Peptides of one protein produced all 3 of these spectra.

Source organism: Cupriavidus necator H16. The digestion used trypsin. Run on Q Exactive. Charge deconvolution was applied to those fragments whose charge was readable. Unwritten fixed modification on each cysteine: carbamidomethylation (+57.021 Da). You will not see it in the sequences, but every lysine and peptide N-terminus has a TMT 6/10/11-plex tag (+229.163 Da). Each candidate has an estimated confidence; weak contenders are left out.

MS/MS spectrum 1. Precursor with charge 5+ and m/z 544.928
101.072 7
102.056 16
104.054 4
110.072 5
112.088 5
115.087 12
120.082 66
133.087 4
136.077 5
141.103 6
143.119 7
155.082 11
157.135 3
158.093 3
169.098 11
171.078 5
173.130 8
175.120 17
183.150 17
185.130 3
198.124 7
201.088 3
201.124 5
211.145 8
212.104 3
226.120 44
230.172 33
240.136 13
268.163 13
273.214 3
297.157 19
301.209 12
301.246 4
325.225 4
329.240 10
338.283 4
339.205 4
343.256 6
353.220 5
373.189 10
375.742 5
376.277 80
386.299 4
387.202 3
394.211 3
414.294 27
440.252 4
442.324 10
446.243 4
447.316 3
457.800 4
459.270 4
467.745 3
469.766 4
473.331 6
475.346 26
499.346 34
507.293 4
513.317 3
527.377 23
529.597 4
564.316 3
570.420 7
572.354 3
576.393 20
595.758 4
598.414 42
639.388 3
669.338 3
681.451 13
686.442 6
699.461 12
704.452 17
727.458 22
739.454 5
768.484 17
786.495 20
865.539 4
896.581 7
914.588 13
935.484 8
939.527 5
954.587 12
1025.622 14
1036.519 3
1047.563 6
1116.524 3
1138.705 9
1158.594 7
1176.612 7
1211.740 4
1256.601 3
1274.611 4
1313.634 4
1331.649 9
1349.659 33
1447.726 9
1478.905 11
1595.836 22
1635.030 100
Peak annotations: imm Q at 101.072, imm F at 120.082, int PGA at 226.120, cleaved tag at 230.172, int PAA at 240.136, int PGAA at 297.157, a1+ at 301.246, b1+ at 329.240, int LPQ at 339.205, int PAAL at 353.220, int PQF at 373.189, y1+ at 376.277, int PGAAP at 394.211, int PIGAT at 440.252, b2+ at 442.324, y7++ at 457.800, y2+ at 475.346, b3+ at 499.346, int PGAAPI at 507.293, a4+ at 570.420, y3+ at 576.393, b4+ at 598.414, b5-H2O+ at 681.451, y5-H2O+ at 686.442, b5+ at 699.461, y5+ at 704.452, b6-H2O+ at 768.484, b6+ at 786.495, b7-H2O+ at 865.539, y7-H2O+ at 896.581, y7+ at 914.588, b8+ at 954.587, b9+ at 1025.622, b10+ at 1138.705
Candidate peptides: {"VLGVTSPAALPQFPGAAPIGATVK": "99%"}

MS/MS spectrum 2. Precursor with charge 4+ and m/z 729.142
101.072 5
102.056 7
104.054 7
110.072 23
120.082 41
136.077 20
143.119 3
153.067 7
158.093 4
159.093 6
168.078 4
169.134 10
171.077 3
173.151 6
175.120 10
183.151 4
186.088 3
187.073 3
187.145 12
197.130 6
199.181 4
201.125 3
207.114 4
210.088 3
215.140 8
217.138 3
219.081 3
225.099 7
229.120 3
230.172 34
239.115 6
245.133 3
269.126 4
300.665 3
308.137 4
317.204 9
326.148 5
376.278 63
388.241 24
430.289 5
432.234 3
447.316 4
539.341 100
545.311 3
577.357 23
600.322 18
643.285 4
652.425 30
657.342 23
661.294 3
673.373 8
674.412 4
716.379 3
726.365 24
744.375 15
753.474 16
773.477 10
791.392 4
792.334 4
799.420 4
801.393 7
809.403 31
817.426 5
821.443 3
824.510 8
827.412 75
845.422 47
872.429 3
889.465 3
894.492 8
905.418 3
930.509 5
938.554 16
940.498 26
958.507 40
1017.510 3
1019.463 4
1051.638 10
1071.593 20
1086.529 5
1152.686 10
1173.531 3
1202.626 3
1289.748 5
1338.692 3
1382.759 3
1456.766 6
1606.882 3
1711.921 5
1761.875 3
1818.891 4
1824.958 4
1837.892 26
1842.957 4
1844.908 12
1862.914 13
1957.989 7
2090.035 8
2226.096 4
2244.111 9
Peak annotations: imm M at 104.054, imm H at 110.072, imm F at 120.082, imm Y at 136.077, int NA-CO at 158.093, int NA at 186.088, int TL-CO at 187.145, int TL-H2O at 197.130, int TL at 215.140, int LM-CO at 217.138, int MS at 219.081, int SH at 225.099, cleaved tag at 230.172, int HT at 239.115, int LM at 245.133, int TSH-H2O at 308.137, b1+ at 317.204, int TSH at 326.148, y1+ at 376.278, b2+ at 388.241, y2+ at 539.341, b4+ at 600.322, y3+ at 652.425, b5+ at 657.342, a6+ at 716.379, b6-H2O+ at 726.365, b6+ at 744.375, y4+ at 753.474, a7+ at 817.426, y5+ at 824.510, b7-H2O+ at 827.412, b7+ at 845.422, b15-H2O++ at 872.429, a8+ at 930.509, y6+ at 938.554, b8-H2O+ at 940.498, b8+ at 958.507, y7+ at 1051.638, b9+ at 1071.593, y8+ at 1152.686, b10+ at 1202.626, y9+ at 1289.748, y12-H2O+ at 1606.882, y13+ at 1711.921, b15+ at 1761.875, y14-H2O+ at 1824.958, y14+ at 1842.957, b16-H2O+ at 1844.908, b16+ at 1862.914, b17-H2O+ at 1957.989, b18+ at 2090.035, b20-H2O+ at 2244.111
Candidate peptides: {"SAPDGSTLLMSFTSHTINATLYK": "99%"}

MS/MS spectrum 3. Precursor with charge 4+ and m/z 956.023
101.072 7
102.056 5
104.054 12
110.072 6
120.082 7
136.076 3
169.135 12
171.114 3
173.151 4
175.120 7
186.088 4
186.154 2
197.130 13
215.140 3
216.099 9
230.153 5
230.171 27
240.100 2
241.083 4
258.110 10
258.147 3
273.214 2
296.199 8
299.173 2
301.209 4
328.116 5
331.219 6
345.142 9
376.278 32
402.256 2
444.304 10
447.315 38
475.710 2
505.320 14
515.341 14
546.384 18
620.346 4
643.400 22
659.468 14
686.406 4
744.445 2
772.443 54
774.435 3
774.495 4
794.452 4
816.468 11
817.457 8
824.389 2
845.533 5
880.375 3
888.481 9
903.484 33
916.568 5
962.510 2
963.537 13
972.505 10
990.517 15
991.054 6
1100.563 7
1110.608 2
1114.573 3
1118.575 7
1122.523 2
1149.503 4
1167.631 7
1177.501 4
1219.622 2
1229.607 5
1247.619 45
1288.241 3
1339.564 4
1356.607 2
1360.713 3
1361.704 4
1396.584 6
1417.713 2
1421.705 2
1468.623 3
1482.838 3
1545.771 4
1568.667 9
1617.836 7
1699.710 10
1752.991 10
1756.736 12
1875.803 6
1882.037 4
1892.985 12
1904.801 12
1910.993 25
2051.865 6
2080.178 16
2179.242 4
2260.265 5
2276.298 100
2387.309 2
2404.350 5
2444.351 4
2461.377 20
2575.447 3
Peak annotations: imm Q at 101.072, imm E at 102.056, imm M at 104.054, int PV-CO at 169.135, int LG at 171.114, int GQ at 186.088, int PV at 197.130, int SQ at 216.099, cleaved tag at 230.171, int QE-H2O at 240.100, int QE at 258.110, int PVV at 296.199, int LGQ at 299.173, b1+ at 331.219, int SQE at 345.142, y1+ at 376.278, b2+ at 444.304, y2+ at 447.315, b3+ at 515.341, y3+ at 546.384, b4+ at 643.400, y4+ at 659.468, a5+ at 744.445, b5+ at 772.443, y5+ at 774.495, y6+ at 845.533, b6+ at 903.484, y7+ at 916.568, b7-H2O+ at 972.505, b7+ at 990.517, y18++ at 991.054, b8-H2O+ at 1100.563, b8+ at 1118.575, a9+ at 1219.622, b9-H2O+ at 1229.607, b9+ at 1247.619, b10+ at 1360.713, b11+ at 1417.713, b12+ at 1545.771, y16+ at 1752.991, y17+ at 1882.037, y19+ at 2080.178, y20+ at 2179.242, y21+ at 2276.298, y22+ at 2404.350, y23-NH3+ at 2444.351, y23+ at 2461.377
Candidate peptides: {"TIAQEMSQELGQPVVVENRPGAGGNIAADLVAK": "99%"}

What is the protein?
Probable extra-cytoplasmic solute receptor (H16_B0053, Q0K565).

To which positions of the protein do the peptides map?
TIAQEMSQELGQPVVVENRPGAGGNIAADLVAK (74-106), SAPDGSTLLMSFTSHTINATLYK (107-129), VLGVTSPAALPQFPGAAPIGATVK (244-267).

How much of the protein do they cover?
23% of the sequence (80 out of 346 residues).